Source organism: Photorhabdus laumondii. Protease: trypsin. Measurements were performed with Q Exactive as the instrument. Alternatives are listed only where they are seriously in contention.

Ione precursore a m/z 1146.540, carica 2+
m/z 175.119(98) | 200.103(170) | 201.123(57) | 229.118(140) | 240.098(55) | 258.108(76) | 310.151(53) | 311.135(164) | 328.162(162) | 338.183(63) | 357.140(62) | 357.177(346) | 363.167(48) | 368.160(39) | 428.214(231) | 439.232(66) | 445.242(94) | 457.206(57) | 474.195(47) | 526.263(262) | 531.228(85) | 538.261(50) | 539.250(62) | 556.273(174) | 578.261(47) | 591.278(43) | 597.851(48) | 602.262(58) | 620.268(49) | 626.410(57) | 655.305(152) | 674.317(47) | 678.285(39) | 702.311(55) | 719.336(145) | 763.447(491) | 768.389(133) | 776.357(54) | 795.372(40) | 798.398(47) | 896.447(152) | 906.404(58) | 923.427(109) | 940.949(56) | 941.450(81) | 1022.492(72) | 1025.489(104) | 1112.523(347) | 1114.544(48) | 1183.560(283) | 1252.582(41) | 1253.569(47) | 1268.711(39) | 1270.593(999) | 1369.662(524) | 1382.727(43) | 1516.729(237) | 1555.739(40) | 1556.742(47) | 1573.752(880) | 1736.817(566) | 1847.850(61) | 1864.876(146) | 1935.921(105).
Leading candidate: VEQAQYGFVSASEQLESTYR
Probability correct: 0.99
Modified residues: none; Calculated monoisotopic mass: 2291.0706 Da; Intensity explained: 81%; Cleavages seen: 18 of 19; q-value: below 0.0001; Taxon: Photorhabdus laumondii; Residues the ladder does not order: V1-E2
Fragment ions: 175.119: y1 | 200.103: int. QA | 201.123: a2 | 229.118: b2 | 240.098: int. EQ-H2O | 258.108: int. EQ | 328.162: int. QAQ | 338.183: y2 | 357.177: b3 | 363.167: int. AQY | 368.160: int. YGF | 428.214: b4 | 439.232: y3 | 457.206: int. EQAQ | 526.263: y4 | 538.261: b5-H2O | 539.250: b5-NH3 | 556.273: b5 | 655.305: y5 | 702.311: b6-NH3 | 719.336: b6 | 768.389: y6 | 776.357: b7 | 896.447: y7 | 906.404: b8-NH3 | 923.427: b8 | 1022.492: b9 | 1025.489: y8 | 1112.523: y9 | 1183.560: y10 | 1252.582: y11-H2O | 1253.569: y11-NH3 | 1270.593: y11 | 1369.662: y12 | 1516.729: y13 | 1555.739: y14-H2O | 1556.742: y14-H2O 13C | 1573.752: y14 | 1736.817: y15 | 1847.850: y16-NH3 | 1864.876: y16 | 1935.921: y17